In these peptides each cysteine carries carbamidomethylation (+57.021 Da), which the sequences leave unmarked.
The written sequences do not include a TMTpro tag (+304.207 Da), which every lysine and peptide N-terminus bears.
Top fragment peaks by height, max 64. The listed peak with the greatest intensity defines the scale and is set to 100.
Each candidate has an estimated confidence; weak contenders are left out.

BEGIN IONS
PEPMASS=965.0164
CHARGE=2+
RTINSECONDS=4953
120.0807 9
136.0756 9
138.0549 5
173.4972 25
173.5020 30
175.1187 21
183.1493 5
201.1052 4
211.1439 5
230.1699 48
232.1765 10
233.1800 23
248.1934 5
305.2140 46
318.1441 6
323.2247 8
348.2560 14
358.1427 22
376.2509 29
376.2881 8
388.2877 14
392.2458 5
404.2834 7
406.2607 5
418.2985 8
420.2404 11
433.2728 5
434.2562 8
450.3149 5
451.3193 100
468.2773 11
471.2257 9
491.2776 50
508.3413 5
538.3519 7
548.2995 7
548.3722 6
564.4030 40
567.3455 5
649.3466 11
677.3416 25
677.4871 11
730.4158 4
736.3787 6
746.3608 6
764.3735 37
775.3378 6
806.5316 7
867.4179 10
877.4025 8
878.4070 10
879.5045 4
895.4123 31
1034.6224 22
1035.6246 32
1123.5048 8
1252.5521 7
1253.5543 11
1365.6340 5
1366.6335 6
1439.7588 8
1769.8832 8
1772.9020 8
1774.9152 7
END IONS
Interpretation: ADGESMPMEILK - confident
Modified residues: only the fixed ones
Molecular formula: C71[13C]14H143N15[15N]4O26S2
Theoretical neutral mass: 1928.0244 Da
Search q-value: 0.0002
Precursor neutral mass: 1928.018 Da
Order not shown by the fragments: P7-M8
Labelled peaks:
ion	m/z
intact tag	305.2140
a1+	348.2560
internal PME	358.1427
b1+	376.2509
y1+	451.3193
internal PMEI	471.2257
b2+	491.2776
b3+	548.2995
y2+	564.4030
a4+	649.3466
b4+	677.3416
y3+	677.4871
a5+	736.3787
b5-H2O+	746.3608
b5+	764.3735
y4+	806.5316
a6+	867.4179
b6-H2O+	877.4025
b6+	895.4123
y6+	1034.6224
b8+	1123.5048
b9+	1252.5521
b9+ iso1	1253.5543
b10+	1365.6340
b10+ iso1	1366.6335

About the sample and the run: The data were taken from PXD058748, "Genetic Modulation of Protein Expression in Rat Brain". The sample is from Rattus norvegicus. Experimental condition: material: whole brain. enzyme=trypsin. Data were collected with HCD fragmentation on Orbitrap Fusion.